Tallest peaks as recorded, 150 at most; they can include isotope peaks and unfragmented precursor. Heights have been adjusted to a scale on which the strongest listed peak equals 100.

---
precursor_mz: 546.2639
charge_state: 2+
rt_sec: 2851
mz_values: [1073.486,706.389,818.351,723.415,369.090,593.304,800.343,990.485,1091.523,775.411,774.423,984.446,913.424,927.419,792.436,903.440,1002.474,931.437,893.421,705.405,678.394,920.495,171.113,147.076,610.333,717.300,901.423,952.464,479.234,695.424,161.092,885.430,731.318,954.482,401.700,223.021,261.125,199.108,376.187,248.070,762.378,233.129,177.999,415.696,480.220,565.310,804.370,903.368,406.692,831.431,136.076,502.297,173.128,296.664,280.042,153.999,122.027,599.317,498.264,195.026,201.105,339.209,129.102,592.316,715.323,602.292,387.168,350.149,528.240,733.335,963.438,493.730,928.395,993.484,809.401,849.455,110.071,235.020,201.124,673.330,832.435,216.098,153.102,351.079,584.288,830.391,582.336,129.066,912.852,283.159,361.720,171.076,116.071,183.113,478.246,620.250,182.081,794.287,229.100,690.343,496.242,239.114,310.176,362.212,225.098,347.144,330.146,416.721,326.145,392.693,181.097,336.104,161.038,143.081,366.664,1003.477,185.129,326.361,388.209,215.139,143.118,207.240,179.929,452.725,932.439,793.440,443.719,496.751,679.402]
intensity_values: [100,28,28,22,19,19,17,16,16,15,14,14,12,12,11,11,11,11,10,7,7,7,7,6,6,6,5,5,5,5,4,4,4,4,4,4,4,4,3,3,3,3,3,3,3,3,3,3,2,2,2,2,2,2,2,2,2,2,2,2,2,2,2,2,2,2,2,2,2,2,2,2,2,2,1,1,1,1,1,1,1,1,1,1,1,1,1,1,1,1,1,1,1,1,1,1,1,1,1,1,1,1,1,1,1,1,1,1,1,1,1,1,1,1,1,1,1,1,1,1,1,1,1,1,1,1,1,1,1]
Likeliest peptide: TPMYTHSIAA, firm
Modifications: none
Formula: C48H74N12O15S
Precursor error: +1.4 ppm
Intensity explained: 25%
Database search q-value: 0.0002
Source protein: Probable E3 ubiquitin-protein ligase HECTD4 (HECTD4, Q9Y4D8)
Protein's organism: Homo sapiens
Neutral mass: 1090.513 Da
Labelled peaks: b7 = 818.351; b7-H2O = 800.343; precursor = 1091.523; b8-H2O = 913.424; a8 = 903.440; b9 = 1002.474; b8 = 931.437; y8 = 893.421; a2 = 171.113; PMYTHS internal = 717.300; y2 = 161.092; b6 = 731.318; b2 = 199.108; y7 = 762.378; imm. Y = 136.076; y6 = 599.317; y5 = 498.264; imm. H = 110.071; b3 = 330.146; THS internal = 326.145; b2-H2O = 181.097; y2-H2O = 143.081; b9 13C = 1003.477; b8 13C = 932.439

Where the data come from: The sample was prepared from Homo sapiens. Sample details: material: primary tumor tissue (large intestine); clinical group: mucinous adenocarcinoma; extract: HLA class I peptides (W6/32 immunoprecipitation). Keep in mind that nobody digested this sample with a protease before measuring it. MS instrument: Orbitrap Ascend.